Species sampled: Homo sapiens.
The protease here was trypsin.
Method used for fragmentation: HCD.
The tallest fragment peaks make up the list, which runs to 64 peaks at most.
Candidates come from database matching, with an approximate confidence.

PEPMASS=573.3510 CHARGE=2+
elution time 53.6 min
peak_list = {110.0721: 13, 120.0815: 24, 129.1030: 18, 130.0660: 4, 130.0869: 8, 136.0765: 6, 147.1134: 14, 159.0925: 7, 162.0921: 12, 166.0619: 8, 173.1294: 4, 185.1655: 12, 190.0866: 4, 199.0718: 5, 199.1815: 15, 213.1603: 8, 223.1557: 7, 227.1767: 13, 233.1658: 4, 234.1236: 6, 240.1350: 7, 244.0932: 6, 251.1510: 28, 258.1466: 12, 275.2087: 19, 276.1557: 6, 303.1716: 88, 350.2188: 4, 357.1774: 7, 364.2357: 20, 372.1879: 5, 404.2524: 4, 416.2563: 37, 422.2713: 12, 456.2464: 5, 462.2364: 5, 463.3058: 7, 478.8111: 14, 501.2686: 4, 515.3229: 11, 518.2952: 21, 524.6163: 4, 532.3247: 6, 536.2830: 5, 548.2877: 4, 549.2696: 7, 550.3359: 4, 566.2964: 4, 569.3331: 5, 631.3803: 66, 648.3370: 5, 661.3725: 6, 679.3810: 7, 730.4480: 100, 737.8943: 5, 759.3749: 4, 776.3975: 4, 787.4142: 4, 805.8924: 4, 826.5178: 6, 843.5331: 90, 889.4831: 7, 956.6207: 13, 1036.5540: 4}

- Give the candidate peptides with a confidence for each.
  {"[+42.0106]-FILVLNEKK": "confident"}

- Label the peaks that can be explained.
  120.08 → imm F
129.10 → y1-H2O
130.09 → y1-NH3
147.11 → y1
162.09 → a1
185.17 → internal-LV-CO
190.09 → b1
199.18 → internal-IL-CO
213.16 → internal-LV
227.18 → internal-IL
240.14 → internal-EK-H2O
244.09 → internal-NE
258.15 → internal-EK
275.21 → y2
303.17 → b2
357.18 → internal-LNE
372.19 → internal-NEK
404.25 → y3
416.26 → b3
422.27 → y7 2+
456.25 → internal-VLNE
478.81 → y8 2+
501.27 → y4-NH3
515.32 → b4
518.30 → y4
631.38 → y5
730.45 → y6
843.53 → y7
956.62 → y8

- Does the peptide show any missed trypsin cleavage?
  Cleavage did not occur after K8; the total is 1.

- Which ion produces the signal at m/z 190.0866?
  The ion at m/z 190.0866 is b1, corresponding to the first residue (F), charge 1+.

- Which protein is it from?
  DNA repair protein XRCC4 (XRCC4, Q13426), residues 180 to 188.

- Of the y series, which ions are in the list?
  y1, y2, y3, y4, y5, y6, y7 and y8.